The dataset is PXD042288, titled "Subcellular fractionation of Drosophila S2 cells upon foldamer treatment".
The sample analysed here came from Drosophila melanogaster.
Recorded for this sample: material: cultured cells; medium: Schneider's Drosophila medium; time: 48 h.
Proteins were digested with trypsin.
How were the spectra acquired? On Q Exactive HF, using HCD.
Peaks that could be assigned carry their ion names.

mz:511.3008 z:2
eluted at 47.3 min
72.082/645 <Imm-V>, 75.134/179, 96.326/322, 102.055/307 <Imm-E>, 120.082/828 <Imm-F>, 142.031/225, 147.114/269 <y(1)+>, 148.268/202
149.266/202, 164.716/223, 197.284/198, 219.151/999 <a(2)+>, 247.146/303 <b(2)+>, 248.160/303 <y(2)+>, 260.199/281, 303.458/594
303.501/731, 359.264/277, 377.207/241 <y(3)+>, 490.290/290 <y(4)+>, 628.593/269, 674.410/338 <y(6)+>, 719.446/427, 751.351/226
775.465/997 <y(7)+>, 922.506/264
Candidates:
  VFTALLETK (confidence 99%)
Molecular formula: C48H80N10O14 | Precursor error: +1.5 ppm | Matched intensity: 54% | Source protein: Fiery mountain, isoform D (fmt, M9PEH8) | Protein's organism: Drosophila melanogaster | Order not fixed by the main ion series: V1-F2, A4-L5